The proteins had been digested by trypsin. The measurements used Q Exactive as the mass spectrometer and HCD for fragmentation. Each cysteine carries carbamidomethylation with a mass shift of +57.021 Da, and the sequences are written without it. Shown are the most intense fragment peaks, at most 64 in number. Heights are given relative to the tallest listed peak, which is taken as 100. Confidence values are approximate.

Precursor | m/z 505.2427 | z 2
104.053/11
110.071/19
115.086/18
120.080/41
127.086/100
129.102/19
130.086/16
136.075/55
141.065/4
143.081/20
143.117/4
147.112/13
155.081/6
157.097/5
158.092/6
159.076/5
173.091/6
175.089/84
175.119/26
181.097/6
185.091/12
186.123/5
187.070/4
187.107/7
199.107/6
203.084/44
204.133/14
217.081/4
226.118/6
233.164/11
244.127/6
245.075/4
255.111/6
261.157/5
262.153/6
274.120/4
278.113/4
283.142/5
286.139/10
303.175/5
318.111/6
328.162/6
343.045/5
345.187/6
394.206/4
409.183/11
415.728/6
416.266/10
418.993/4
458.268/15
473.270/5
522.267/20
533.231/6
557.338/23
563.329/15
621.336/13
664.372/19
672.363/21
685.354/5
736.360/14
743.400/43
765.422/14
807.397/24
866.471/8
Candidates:
  AMADVIM(+15.99)SR (0.99)
Modifications: oxidation on M7
Chemical formula: C40H72N12O14S2
Mass error: -2.4 ppm
Peak annotations:
104.053/11 imm M
110.071/19 unknown
115.086/18 unknown
120.080/41 unknown
127.086/100 unknown
129.102/19 unknown
130.086/16 unknown
136.075/55 unknown
141.065/4 unknown
143.081/20 unknown
143.117/4 unknown
147.112/13 unknown
155.081/6 unknown
157.097/5 unknown
158.092/6 y1-17
159.076/5 unknown
173.091/6 unknown
175.089/84 a2
175.119/26 y1
181.097/6 unknown
185.091/12 unknown
186.123/5 unknown
187.070/4 unknown
187.107/7 unknown
199.107/6 unknown
203.084/44 b2
204.133/14 unknown
217.081/4 unknown
226.118/6 unknown
233.164/11 unknown
244.127/6 unknown
245.075/4 unknown
255.111/6 unknown
261.157/5 unknown
262.153/6 y2
274.120/4 b3
278.113/4 unknown
283.142/5 unknown
286.139/10 int ADV
303.175/5 unknown
318.111/6 int MAD
328.162/6 unknown
343.045/5 unknown
345.187/6 y3-64
394.206/4 unknown
409.183/11 y3
415.728/6 unknown
416.266/10 unknown
418.993/4 unknown
458.268/15 y4-64
473.270/5 unknown
522.267/20 y4
533.231/6 unknown
557.338/23 y5-64
563.329/15 unknown
621.336/13 y5
664.372/19 unknown
672.363/21 y6-64
685.354/5 unknown
736.360/14 y6
743.400/43 y7-64
765.422/14 unknown
807.397/24 y7
866.471/8 unknown
Looks chimeric with: AATTTFLQR, 2+, precursor 504.78. Ions: 143.08: b2, 244.13: b3, 303.18: y2, 563.33: y4, 664.37: y5, 765.42: y6, 866.47: y7